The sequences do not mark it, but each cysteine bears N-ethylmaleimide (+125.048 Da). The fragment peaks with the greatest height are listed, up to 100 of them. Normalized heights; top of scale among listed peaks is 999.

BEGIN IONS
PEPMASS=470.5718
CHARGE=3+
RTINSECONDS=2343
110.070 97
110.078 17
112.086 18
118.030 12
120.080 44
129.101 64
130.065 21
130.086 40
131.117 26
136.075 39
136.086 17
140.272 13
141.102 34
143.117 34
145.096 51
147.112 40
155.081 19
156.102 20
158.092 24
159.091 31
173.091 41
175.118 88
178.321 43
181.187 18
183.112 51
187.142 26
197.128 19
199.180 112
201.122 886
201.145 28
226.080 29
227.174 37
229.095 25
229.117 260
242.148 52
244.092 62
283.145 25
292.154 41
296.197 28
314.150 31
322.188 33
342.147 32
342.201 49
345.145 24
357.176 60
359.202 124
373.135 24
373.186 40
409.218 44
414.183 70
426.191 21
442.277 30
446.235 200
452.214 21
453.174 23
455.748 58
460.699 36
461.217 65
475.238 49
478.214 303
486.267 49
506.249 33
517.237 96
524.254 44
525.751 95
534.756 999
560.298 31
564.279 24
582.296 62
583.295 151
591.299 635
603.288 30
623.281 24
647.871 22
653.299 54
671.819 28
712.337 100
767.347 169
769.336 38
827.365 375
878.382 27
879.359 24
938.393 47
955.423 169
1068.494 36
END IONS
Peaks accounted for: 175.118 (y1 +R); 359.202 (y3 +PS); 446.235 (y4 +S); 583.295 (y5 +H); 292.154 (y5++); 712.337 (y6 +E); 827.365 (y7 +D); 414.183 (y7++); 955.423 (y8 +Q); 478.214 (y8++); 1068.494 (y9 +L); 534.756 (y9++); 591.299 (y10++ +I); 229.117 (b2 +DL); 342.201 (b3 +I); 158.092 (y1-NH3); 283.145 (y5-H2O++); 938.393 (y8-NH3); 525.751 (y9-H2O++); 582.296 (y10-H2O++); 201.122 (a2); 199.180 (int. LI-CO); 227.174 (int. LI); 242.148 (int. LQ); 244.092 (int. QD); 357.176 (int. LQD); 373.135 (int. QDE); 110.070 (immonium H); 112.086 (immonium R-NH3)
Plausible peptides:
1. DLILQDEHSPSR, probability 99%
Formula: C59H96N18O22; Bond coverage: 9 of 11; Protein: Man1-Src1p-C-terminal domain-domain containing protein (FGENESH: predicted gene_7.45, A0A0K3CDL7)

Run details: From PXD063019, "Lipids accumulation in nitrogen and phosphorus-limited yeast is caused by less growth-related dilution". The study's record names Yarrowia lipolytica and Rhodotorula toruloides. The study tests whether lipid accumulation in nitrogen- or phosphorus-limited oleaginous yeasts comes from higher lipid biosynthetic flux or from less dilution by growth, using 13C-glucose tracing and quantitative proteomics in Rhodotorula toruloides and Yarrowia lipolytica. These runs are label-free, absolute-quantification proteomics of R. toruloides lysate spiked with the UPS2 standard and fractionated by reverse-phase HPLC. Cryomilled cells lysed in SDS, reduced, NEM-alkylated, methanol-chloroform precipitated, UPS2 spiked, LysC/trypsin digested, medium-pH reverse-phase fractionated into 24 fractions; label-free DDA on nLC-1200 with Orbitrap Fusion Lumos, 90-min gradient. The protein sample was treated with trypsin for digestion. The peptide ions were fragmented by HCD.